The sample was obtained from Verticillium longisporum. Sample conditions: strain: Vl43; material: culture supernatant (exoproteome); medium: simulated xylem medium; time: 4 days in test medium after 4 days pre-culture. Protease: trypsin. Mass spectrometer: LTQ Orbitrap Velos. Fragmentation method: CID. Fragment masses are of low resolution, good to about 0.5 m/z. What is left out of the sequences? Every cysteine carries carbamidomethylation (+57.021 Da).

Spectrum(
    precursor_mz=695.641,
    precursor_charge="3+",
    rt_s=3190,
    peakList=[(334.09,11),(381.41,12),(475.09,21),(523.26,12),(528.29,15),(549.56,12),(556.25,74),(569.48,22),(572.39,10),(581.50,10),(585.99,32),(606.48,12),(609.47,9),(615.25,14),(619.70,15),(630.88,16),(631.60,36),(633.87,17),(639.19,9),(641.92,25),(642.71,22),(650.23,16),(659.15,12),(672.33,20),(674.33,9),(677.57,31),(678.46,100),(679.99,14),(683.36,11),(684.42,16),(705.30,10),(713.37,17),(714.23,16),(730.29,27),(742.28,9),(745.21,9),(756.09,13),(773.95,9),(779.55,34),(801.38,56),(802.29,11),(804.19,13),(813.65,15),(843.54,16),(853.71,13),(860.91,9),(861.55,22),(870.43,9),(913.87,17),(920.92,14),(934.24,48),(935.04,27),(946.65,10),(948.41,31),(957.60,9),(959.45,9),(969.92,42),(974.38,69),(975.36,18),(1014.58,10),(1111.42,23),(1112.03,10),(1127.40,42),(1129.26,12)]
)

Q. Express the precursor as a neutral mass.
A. That works out to 2083.901 Da: (m/z − 1.00728) × 3.

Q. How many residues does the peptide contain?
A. Residues: 17.

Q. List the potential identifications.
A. NQM(+15.99)WLDGIYM(+15.99)ADSFYAK (0.99)

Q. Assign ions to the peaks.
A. 528.29 [y(4)] | 556.25 [y(9)^2] | 569.48 [b(9)^2] | 615.25 [y(5)] | 633.87 [b(10)-H2O^2] | 678.46 [b(11)^2] | 730.29 [y(6)] | 779.55 [b(13)^2] | 801.38 [y(7)] | 802.29 [y(7) iso1] | 934.24 [b(15)^2] | 948.41 [y(8)] | 969.92 [b(16)^2] | 974.38 [b(8)] | 975.36 [b(8) iso1] | 1111.42 [y(9)]

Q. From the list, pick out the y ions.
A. y4, y5, y6, y7, y8 and y9.

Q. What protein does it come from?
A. Unsaturated rhamnogalacturonyl hydrolase YteR like protein (HYQ45_007231, A0A8I2ZMJ0), residues 176 to 192 (shared; other genes: 7).

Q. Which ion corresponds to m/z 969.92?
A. For m/z 969.92, the assignment is b(16)^2: the first 16 residues (NQMWLDGIYMADSFYA), charge 2+.